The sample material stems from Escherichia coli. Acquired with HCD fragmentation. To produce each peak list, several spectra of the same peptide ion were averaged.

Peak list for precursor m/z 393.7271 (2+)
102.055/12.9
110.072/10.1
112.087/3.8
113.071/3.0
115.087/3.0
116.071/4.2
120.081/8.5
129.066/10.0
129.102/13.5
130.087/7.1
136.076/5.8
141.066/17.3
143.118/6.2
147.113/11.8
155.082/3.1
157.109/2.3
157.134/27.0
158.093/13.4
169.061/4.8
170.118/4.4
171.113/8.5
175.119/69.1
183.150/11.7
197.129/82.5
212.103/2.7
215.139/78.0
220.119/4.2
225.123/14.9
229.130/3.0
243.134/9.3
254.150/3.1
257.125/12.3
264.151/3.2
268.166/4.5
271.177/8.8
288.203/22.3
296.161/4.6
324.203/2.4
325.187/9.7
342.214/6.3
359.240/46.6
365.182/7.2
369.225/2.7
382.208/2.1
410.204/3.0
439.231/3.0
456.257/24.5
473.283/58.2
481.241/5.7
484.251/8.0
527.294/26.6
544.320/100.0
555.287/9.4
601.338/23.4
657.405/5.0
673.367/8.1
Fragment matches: a1 102.06; R-NH3 immonium 112.09; y1-H2O 157.11; y1-NH3 158.09; y1 175.12; a2 215.14; b2-H2O 225.12; b2 243.13; ANA internal 257.13; y5-NH3++ 264.15; y2-NH3 271.18; y2 288.20; b3-H2O 296.16; y3-NH3 342.21; y3 359.24; b4-H2O 410.20; y4-NH3 456.26; y4 473.28; b5-H2O 481.24; y5-NH3 527.29; y5 544.32; y6 657.41
Candidates:
#1 ELANAIR | 0.75
#2 EIANALR | 0.20